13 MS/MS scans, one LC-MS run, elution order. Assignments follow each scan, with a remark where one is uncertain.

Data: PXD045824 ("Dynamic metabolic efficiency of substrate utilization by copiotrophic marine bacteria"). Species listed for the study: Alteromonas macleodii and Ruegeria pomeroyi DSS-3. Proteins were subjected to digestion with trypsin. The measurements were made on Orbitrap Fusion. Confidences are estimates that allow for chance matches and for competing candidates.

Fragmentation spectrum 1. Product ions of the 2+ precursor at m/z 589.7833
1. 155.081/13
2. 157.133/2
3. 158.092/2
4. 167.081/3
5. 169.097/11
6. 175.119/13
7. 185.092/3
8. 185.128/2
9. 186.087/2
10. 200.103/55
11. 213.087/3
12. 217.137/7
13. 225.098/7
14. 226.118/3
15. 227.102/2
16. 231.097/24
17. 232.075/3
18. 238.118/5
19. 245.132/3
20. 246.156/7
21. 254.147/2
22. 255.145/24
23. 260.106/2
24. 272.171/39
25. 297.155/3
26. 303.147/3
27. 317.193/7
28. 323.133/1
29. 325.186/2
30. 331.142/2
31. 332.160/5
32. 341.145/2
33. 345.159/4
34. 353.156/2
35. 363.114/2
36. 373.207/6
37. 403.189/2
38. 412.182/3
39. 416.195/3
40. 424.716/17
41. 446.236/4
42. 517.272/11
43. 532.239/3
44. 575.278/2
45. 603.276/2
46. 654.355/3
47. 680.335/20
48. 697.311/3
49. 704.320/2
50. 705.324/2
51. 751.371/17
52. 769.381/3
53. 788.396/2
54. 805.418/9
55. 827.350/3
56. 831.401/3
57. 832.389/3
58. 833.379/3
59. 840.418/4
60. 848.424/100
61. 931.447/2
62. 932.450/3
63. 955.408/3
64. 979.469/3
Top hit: AGAMPAYAEAAR, 99%
Error: -2.5 ppm
Share of listed intensity explained: 56%
Cleavages seen: 9 of 11
Observed mass: 1177.552 Da
Matched peaks:
y_1-NH3: 158.092
int(PA): 169.097
y_1: 175.119
b_3: 200.103
y_2: 246.156
int(GAM): 260.106
a_4: 303.147
y_3: 317.193
b_4: 331.142
y_6-NH3++: 332.160
y_8++: 424.716
y_4: 446.236
y_5: 517.272
int(PAYAE): 532.239
int(PAYAEA): 603.276
y_6: 680.335
y_7: 751.371
y_8-NH3: 831.401
y_8: 848.424
y_9: 979.469
Probable co-eluting peptide: DPQADGLPDPR (2+), giving b_2 213.087, y_2 272.171, b_3 341.145, b_4 412.182, y_6 654.355, b_7 697.311, y_7 769.381, y_8 840.418

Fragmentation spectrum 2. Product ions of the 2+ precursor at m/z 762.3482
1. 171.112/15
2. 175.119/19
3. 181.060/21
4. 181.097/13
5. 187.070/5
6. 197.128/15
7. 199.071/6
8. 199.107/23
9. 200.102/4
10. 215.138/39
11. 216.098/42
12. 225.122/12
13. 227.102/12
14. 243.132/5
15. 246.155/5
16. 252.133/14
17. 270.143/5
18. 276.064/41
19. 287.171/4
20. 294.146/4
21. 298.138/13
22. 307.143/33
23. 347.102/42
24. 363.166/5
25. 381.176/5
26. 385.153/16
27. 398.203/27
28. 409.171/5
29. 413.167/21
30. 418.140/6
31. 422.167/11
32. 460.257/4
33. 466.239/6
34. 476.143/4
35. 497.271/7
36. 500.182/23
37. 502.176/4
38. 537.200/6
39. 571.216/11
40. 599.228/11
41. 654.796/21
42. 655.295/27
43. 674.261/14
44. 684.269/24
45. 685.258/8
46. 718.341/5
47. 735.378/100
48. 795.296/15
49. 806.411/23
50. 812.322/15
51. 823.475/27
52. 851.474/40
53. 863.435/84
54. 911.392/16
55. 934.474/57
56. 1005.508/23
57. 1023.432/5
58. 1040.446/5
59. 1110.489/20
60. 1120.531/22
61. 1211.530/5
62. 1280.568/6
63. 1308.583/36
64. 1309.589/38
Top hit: SQPTAQVQFDDC(+57.02)K, 90%
Error: +6.3 ppm
Share of listed intensity explained: 31%
Cleavages seen: 9 of 12
Observed mass: 1522.682 Da
Matched peaks:
b_2-NH3: 199.071
b_2: 216.098
int(PTA-H2O): 252.133
int(PTA): 270.143
y_2: 307.143
int(QPTA): 398.203
y_3: 422.167
int(PTAQV): 497.271
y_4: 537.200
y_11++: 654.796
y_11++ M+1: 655.295
y_5: 684.269
y_6-NH3: 795.296
y_6: 812.322
y_7: 911.392
y_9: 1110.489
y_10: 1211.530
y_11: 1308.583
y_11 M+1: 1309.589
Probable co-eluting peptide: EIC(+57.02)DAAGAPTAGYAR (2+), giving y_1 175.119, b_2 243.132, y_2 246.155, y_4 466.239, y_7 735.378, y_8 806.411, y_9 863.435, y_10 934.474, y_11 1005.508, y_12 1120.531, y_13 1280.568

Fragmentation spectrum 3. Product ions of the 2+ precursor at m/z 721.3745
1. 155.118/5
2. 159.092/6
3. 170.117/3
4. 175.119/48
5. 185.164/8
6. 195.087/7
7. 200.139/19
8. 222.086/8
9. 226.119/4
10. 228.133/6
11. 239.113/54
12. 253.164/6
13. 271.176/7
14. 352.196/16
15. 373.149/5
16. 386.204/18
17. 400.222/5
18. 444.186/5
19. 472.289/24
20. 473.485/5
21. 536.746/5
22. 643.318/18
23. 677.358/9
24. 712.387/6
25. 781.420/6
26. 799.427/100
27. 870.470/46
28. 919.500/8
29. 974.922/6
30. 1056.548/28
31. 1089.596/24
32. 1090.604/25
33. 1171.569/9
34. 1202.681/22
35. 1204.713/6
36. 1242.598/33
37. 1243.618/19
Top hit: AKADWAPTEPVTR, 99%
Error: -1.2 ppm
Share of listed intensity explained: 61%
Cleavages seen: 7 of 12
Observed mass: 1440.734 Da
Matched peaks:
immonium W: 159.092
y_1: 175.119
b_2: 200.139
b_3-H2O: 253.164
b_3: 271.176
int(ADW): 373.149
b_4: 386.204
y_7++: 400.222
int(ADWA): 444.186
y_4: 472.289
b_6: 643.318
y_7-H2O: 781.420
y_7: 799.427
y_8: 870.470
y_9: 1056.548
y_10: 1171.569
y_11: 1242.598
Probable co-eluting peptide: THLGLNKPIYER (2+), giving b_2 239.113, b_3 352.196, y_5 677.358, y_7 919.500, y_10 1202.681

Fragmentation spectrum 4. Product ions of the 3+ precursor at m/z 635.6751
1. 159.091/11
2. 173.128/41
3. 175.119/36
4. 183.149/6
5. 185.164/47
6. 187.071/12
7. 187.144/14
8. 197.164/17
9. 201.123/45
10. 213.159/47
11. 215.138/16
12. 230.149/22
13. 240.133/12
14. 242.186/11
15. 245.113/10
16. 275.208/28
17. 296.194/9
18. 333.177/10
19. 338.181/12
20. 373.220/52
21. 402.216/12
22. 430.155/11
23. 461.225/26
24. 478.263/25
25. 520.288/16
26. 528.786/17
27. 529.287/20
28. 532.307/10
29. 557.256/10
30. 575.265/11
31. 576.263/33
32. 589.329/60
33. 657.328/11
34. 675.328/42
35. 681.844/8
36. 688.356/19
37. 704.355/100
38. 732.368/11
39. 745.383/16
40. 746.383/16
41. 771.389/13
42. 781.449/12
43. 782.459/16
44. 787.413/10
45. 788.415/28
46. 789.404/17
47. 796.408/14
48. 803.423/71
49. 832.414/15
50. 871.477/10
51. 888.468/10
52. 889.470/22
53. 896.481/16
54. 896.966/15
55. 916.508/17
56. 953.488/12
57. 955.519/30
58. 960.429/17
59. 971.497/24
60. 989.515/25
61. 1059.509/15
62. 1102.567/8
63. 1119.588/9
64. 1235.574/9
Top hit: unassigned
Observed mass: 1904.003 Da

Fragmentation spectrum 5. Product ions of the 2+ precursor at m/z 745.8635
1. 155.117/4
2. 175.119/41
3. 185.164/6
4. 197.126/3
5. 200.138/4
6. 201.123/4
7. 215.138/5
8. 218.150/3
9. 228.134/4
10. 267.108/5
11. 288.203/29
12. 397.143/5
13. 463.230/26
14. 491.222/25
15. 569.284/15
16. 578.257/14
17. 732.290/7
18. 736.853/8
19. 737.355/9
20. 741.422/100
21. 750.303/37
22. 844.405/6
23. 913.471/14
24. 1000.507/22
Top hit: (-17.03)-QLEHSGDPGGIEIR, 90%
Error: -2.5 ppm
Share of listed intensity explained: 92%
Cleavages seen: 6 of 13
Observed mass: 1489.712 Da
Matched peaks:
y_1: 175.119
a_2: 197.126
int(GGI): 228.134
int(EH): 267.108
y_2: 288.203
int(HSGD): 397.143
a_4: 463.230
b_4: 491.222
y_11++: 569.284
b_5: 578.257
b_7-H2O: 732.290
p-H2O++: 736.853
p-NH3++: 737.355
y_7: 741.422
b_7: 750.303
y_9: 913.471
y_10: 1000.507

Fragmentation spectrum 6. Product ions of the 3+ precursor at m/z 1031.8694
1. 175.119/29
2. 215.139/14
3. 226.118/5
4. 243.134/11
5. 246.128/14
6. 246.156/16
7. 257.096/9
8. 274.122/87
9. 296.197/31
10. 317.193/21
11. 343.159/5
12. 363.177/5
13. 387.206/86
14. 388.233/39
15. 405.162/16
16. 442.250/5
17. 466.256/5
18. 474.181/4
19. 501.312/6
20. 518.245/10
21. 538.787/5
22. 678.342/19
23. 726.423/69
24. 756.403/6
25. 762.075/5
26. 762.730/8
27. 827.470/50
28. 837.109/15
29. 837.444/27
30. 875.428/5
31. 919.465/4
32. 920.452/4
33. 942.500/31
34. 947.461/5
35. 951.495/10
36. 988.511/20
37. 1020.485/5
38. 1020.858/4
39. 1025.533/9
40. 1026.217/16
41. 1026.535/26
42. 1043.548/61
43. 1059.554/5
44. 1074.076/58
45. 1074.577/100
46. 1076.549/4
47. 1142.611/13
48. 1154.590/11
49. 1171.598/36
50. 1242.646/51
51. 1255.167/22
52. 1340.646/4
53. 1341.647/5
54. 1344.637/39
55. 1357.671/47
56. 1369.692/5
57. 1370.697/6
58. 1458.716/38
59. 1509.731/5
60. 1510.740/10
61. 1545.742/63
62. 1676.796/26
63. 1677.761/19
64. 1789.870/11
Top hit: EIINDPQHPYTQGLINALPQQTRPGHR, 90%
Error: -1.3 ppm
Share of listed intensity explained: 20%
Cleavages seen: 9 of 26
Observed mass: 3092.586 Da
Matched peaks:
y_1: 175.119
a_2: 215.139
b_2: 243.134
y_4: 466.256
y_9++: 538.787
a_8: 919.465
b_8: 947.461
y_18++: 1025.533
y_9-NH3: 1059.554
y_19++: 1074.076
y_19++ M+1: 1074.577
y_20++: 1142.611
y_22++: 1255.167
y_24++: 1369.692
Probable co-eluting peptide: LC(+57.02)LMSTDAQTDTPQIAAAR (2+), giving y_2 246.156, b_2 274.122, y_3 317.193, b_3 387.206, y_4 388.233, y_5 501.312, b_4 518.245, y_7 726.423, y_8 827.470, y_9 942.500, y_10 1043.548, y_12 1242.646, y_13 1357.671, y_14 1458.716, y_15 1545.742, y_16 1676.796, y_17 1789.870

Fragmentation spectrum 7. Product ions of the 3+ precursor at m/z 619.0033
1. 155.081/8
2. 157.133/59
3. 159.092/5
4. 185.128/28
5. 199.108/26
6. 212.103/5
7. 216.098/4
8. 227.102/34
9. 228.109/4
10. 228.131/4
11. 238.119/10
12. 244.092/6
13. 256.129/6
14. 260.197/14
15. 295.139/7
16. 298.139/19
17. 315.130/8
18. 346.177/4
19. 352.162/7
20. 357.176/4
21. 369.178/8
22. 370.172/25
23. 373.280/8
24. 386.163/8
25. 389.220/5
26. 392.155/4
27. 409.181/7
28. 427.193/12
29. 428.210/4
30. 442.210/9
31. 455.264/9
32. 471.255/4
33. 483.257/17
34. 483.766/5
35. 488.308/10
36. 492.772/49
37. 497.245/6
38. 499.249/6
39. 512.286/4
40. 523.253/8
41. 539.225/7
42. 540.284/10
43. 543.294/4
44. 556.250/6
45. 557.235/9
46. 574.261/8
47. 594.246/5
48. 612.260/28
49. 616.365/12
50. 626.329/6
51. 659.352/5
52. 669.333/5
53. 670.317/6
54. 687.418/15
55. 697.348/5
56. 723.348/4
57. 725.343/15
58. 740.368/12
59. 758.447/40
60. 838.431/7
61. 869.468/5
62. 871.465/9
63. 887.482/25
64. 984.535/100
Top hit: AIFGPGTNIPEAAQDILK, 99%
Error: -0.3 ppm
Share of listed intensity explained: 73%
Cleavages seen: 10 of 17
Observed mass: 1853.988 Da
Matched peaks:
int(GP): 155.081
a_2: 157.133
b_2: 185.128
int(PE-CO): 199.108
int(GPG): 212.103
int(TN): 216.098
int(PE): 227.102
int(PGT-H2O): 238.119
int(QD): 244.092
int(PGT): 256.129
y_2: 260.197
int(PEA): 298.139
int(AQD): 315.130
int(QDI): 357.176
int(PEAA): 369.178
int(PGTN): 370.172
y_3: 373.280
b_4: 389.220
int(PGTNI): 483.257
y_9-H2O++: 483.766
y_4: 488.308
y_9++: 492.772
b_6: 543.294
int(PEAAQD): 612.260
y_5: 616.365
b_7-H2O: 626.329
b_8-H2O: 740.368
y_7: 758.447
y_8-H2O: 869.468
b_9: 871.465
y_8: 887.482
y_9: 984.535

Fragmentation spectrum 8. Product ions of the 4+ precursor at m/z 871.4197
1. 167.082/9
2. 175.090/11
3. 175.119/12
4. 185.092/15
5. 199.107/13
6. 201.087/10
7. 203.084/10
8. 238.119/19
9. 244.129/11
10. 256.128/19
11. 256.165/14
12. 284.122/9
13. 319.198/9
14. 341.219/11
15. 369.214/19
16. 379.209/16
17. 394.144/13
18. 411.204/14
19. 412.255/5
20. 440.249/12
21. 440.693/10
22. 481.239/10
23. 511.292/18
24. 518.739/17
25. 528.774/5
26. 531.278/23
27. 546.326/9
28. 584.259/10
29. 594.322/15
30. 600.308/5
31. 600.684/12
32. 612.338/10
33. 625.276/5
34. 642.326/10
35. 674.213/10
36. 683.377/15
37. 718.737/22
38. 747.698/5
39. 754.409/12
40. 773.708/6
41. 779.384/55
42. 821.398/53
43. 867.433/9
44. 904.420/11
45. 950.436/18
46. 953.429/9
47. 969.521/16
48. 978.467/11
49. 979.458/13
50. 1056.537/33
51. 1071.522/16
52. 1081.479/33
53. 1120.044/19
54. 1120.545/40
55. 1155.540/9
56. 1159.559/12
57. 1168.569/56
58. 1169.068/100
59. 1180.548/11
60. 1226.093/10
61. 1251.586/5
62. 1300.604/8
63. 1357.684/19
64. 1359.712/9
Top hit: AATPSALAAMFDPPWTTC(+57.02)HVGMISGGTAHNITAK, 90%
Error: -2.4 ppm
Share of listed intensity explained: 59%
Cleavages seen: 14 of 33
Observed mass: 3481.650 Da
Matched peaks:
int(PSA-H2O): 238.119
b_3: 244.129
int(PSA): 256.128
int(ALA): 256.165
y_3: 319.198
int(PSAL): 369.214
int(MFD): 394.144
int(PSALA): 440.249
b_6-H2O: 481.239
int(PSALAA): 511.292
y_11++: 528.774
y_5: 546.326
b_7-H2O: 594.322
b_7: 612.338
y_13-NH3++: 642.326
b_8: 683.377
b_9: 754.409
y_22+++: 779.384
b_10-H2O: 867.433
y_10: 969.521
y_19++: 978.467
y_11: 1056.537
y_20++: 1071.522
y_21++: 1120.044
y_21++ M+1: 1120.545
y_22-H2O++: 1159.559
y_22++: 1168.569
y_22++ M+1: 1169.068
y_23++: 1226.093
y_14: 1357.684

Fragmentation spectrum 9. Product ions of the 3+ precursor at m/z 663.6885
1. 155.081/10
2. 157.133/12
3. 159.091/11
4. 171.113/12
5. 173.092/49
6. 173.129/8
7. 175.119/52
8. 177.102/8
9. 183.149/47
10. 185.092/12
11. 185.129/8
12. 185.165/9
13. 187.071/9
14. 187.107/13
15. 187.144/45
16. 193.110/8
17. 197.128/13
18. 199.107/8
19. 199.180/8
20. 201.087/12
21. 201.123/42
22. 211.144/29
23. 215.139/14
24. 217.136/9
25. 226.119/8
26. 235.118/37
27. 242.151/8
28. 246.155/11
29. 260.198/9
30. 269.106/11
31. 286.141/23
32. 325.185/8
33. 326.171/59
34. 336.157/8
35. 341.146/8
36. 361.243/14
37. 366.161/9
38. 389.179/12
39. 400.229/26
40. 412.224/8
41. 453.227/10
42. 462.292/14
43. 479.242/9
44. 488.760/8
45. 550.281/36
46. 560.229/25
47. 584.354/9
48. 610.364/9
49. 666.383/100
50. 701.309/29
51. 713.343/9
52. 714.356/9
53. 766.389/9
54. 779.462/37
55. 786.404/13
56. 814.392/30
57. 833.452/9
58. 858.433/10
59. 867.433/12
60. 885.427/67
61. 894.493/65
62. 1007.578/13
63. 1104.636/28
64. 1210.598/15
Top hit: TAYPHMLAPLDLGFTTLK, 99%
Error: -0.2 ppm
Share of listed intensity explained: 51%
Cleavages seen: 12 of 17
Observed mass: 1988.044 Da
Matched peaks:
b_2-H2O: 155.081
b_2: 173.092
y_2: 260.198
int(DLG): 286.141
y_6-NH3++: 325.185
int(PLD): 326.171
b_3: 336.157
y_3: 361.243
int(PHM): 366.161
int(HMLA): 453.227
y_4: 462.292
int(PHML): 479.242
int(PHMLA): 550.281
y_6: 666.383
b_6: 701.309
y_7: 779.462
b_7: 814.392
b_8-H2O: 867.433
b_8: 885.427
y_8: 894.493
y_9: 1007.578
y_10: 1104.636
b_11: 1210.598

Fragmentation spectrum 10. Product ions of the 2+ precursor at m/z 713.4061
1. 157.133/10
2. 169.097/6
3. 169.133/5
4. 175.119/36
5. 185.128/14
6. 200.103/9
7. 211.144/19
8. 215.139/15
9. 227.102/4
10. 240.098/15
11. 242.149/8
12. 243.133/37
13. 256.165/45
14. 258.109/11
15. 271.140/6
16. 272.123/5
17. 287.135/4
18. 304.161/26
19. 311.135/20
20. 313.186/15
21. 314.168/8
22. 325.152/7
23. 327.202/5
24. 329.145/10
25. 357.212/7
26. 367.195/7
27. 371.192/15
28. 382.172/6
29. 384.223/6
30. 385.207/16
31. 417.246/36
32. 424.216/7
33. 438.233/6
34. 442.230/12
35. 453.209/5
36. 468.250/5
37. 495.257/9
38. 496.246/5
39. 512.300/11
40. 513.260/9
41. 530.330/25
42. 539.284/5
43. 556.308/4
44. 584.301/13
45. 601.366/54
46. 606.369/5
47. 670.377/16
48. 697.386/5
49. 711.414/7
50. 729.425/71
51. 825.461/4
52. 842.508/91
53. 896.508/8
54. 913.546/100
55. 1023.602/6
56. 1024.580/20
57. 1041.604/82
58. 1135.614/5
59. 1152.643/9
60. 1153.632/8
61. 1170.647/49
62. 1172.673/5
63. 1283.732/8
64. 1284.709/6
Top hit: AALEQALQALIER, 99%
Error: -0.8 ppm
Share of listed intensity explained: 86%
Cleavages seen: 11 of 12
Observed mass: 1424.798 Da
Matched peaks:
int(AL-CO): 157.133
y_1: 175.119
int(AL): 185.128
int(QA): 200.103
int(LE-CO): 215.139
int(EQ-H2O): 240.098
int(LQ): 242.149
int(LE): 243.133
b_3: 256.165
int(EQ): 258.109
y_2-NH3: 287.135
y_2: 304.161
int(EQA-H2O): 311.135
int(QAL): 313.186
int(ALE): 314.168
int(EQA): 329.145
a_4: 357.212
b_4-H2O: 367.195
int(LEQ): 371.192
int(ALQA): 384.223
b_4: 385.207
y_3: 417.246
int(ALEQ): 442.230
b_5-H2O: 495.257
y_9-H2O++: 512.300
y_4: 530.330
a_6: 556.308
b_6: 584.301
y_5: 601.366
b_7: 697.386
y_6-H2O: 711.414
y_6: 729.425
y_7: 842.508
y_8: 913.546
y_9-H2O: 1023.602
y_9-NH3: 1024.580
y_9: 1041.604
y_10-H2O: 1152.643
y_10: 1170.647
y_11: 1283.732

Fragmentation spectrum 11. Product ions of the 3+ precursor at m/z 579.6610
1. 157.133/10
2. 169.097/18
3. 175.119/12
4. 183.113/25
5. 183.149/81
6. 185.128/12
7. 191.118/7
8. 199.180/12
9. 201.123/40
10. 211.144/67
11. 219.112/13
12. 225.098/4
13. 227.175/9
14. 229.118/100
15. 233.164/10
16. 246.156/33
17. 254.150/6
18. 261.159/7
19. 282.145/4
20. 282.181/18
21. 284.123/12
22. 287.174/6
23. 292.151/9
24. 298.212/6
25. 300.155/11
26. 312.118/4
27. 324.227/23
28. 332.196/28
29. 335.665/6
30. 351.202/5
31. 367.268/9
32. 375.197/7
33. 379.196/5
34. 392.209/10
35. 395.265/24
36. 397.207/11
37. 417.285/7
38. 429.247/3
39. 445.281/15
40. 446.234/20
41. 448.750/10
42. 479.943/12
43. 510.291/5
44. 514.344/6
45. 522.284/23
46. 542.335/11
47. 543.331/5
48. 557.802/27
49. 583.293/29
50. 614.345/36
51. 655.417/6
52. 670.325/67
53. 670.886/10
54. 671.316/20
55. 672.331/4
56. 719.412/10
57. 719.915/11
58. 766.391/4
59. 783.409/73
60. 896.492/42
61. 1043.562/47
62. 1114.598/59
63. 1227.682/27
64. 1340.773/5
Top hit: LDAPIIAFILSHAEAR, 99%
Error: -0.5 ppm
Share of listed intensity explained: 92%
Cleavages seen: 14 of 15
Observed mass: 1735.961 Da
Matched peaks:
int(IA-CO): 157.133
int(AP): 169.097
y_1: 175.119
int(PI-CO): 183.149
int(IA): 185.128
int(AF-CO): 191.118
int(II-CO): 199.180
a_2: 201.123
int(PI): 211.144
int(AF): 219.112
int(SH): 225.098
int(II): 227.175
b_2: 229.118
int(FI-CO): 233.164
y_2: 246.156
int(FI): 261.159
b_3-H2O: 282.145
int(API): 282.181
int(DAP): 284.123
y_5++: 292.151
int(IIA): 298.212
b_3: 300.155
int(PII): 324.227
int(IAF): 332.196
y_6++: 335.665
y_3: 375.197
b_4-H2O: 379.196
y_7++: 392.209
int(APII): 395.265
b_4: 397.207
int(IIAF): 445.281
y_4: 446.234
y_8++: 448.750
y_13+++: 479.943
b_5: 510.291
y_9++: 522.284
int(PIIAF): 542.335
y_10++: 557.802
y_5: 583.293
y_11++: 614.345
int(PIIAFI): 655.417
y_6: 670.325
y_12++: 670.886
y_13++: 719.412
y_13++ M+1: 719.915
y_7: 783.409
y_8: 896.492
y_9: 1043.562
y_10: 1114.598
y_11: 1227.682
y_12: 1340.773

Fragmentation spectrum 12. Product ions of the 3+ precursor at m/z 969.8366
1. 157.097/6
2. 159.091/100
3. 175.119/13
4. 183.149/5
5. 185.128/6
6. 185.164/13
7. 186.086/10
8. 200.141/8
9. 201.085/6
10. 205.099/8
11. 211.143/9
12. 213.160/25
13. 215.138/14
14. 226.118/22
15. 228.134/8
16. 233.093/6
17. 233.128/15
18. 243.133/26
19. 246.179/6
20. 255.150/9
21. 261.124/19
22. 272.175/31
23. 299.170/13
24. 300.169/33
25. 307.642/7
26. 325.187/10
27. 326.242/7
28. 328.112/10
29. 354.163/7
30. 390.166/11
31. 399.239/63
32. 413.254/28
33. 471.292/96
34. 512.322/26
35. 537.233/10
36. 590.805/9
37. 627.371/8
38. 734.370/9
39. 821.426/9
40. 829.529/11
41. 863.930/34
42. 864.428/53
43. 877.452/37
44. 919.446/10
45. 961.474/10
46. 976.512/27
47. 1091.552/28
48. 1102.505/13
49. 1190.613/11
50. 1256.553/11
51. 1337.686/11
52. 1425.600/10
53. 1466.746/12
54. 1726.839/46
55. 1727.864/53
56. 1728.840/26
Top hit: VLWLLEELGQPYEFVDVGPHDPQVK, 99%
Error: +0.9 ppm
Share of listed intensity explained: 76%
Cleavages seen: 12 of 24
Observed mass: 2906.488 Da
Matched peaks:
int(VG): 157.097
immonium W: 159.091
a_2: 185.164
int(GQ): 186.086
b_2: 213.160
int(LE-CO): 215.138
int(QP): 226.118
int(QV): 228.134
int(PY-CO): 233.128
int(LE): 243.133
y_2: 246.179
int(PY): 261.124
int(LW-CO): 272.175
int(LGQ): 299.170
int(LW): 300.169
int(PQV): 325.187
int(PYE): 390.166
b_3: 399.239
int(LWL): 413.254
y_4: 471.292
b_4: 512.322
int(PYEF): 537.233
y_15++: 863.930
y_15++ M+1: 864.428
y_8: 877.452
y_16-NH3++: 919.446
y_9: 976.512
y_10: 1091.552
y_11: 1190.613
y_12: 1337.686
y_13: 1466.746
y_15: 1726.839

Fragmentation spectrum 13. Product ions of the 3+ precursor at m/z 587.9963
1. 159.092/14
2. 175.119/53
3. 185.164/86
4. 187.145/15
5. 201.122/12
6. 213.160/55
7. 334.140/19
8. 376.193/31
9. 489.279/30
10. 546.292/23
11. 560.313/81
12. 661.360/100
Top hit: VIFDAVIETLTALSNR, 90%
Error: -0.1 ppm
Share of listed intensity explained: 94%
Cleavages seen: 7 of 15
Observed mass: 1760.967 Da
Matched peaks:
y_1: 175.119
a_2: 185.164
int(LS): 201.122
b_2: 213.160
int(FDA): 334.140
y_3: 376.193
y_4: 489.279
b_5: 546.292
y_5: 560.313
y_6: 661.360